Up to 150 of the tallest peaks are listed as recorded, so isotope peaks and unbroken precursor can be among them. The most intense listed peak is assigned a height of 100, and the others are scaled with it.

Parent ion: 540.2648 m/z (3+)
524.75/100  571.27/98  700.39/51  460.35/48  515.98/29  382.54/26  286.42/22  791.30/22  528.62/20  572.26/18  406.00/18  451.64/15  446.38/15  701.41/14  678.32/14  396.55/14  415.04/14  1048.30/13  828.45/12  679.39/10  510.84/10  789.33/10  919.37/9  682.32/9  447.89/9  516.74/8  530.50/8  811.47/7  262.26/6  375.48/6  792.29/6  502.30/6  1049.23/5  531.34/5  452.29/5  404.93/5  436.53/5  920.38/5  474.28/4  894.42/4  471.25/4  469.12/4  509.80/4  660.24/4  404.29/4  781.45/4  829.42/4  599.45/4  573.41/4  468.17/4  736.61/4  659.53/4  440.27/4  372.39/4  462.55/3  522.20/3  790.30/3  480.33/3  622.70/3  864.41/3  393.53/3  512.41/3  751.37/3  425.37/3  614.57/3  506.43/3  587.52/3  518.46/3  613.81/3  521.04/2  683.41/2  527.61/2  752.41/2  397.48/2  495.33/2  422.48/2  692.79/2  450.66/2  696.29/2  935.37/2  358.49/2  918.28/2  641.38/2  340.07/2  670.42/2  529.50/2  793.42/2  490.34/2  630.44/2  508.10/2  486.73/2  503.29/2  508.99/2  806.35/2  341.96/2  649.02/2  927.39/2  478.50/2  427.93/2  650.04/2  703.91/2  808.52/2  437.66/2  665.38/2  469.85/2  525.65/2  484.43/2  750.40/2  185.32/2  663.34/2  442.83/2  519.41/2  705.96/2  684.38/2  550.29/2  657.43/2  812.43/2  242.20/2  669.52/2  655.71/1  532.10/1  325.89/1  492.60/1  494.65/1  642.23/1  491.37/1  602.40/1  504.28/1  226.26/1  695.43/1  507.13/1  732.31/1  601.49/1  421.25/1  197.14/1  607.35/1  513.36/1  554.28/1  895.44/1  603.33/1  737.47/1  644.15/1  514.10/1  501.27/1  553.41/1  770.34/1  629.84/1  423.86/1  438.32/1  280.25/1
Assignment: C(+45.99)LHMFLQEPVIDK
Probability: 99%
Lower-ranked matches: nothing close
PTMs: methylthio (MMTS) blocking on C1
Molecular formula: C72H115N17O19S3
Precursor error: +0.5 ppm
Explained intensity: 58%
From protein: Sorting nexin-3 (BEMITA_LOCUS4905, A0A9P0F2N4)
Position in protein: 141-153
Species: Bemisia tabaci
Precursor neutral mass: 1617.773 Da
Peak annotations:
- y2, 262.26
- y4, 474.28
- y5, 571.27
- y5 2+, 286.42
- y6, 700.39
- y7, 828.45
- y7 2+, 415.04
- y8 2+, 471.25
- b5, 678.32
- b6, 791.30
- b6 2+, 396.55
- b7, 919.37
- b7 2+, 460.35
- b8, 1048.30
- b8 2+, 524.75
- y6-H2O, 682.32
- b5-H2O, 660.24
- b8-H2O 2+, 515.98
- b7-NH3 2+ or b7-H2O 2+, 451.64
- y5 isotope, 572.26
- y6-H2O isotope, 683.41
- y6 isotope, 701.41
- b6 isotope, 792.29
- y7 isotope, 829.42
- b7 isotope, 920.38
- b8 isotope, 1049.23

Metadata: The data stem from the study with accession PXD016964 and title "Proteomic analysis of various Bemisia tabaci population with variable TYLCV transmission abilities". The sample was obtained from Bemisia tabaci. Protease used: trypsin. Instrument of acquisition: LTQ Orbitrap Velos. Fragment masses are of low resolution, good to about 0.5 m/z.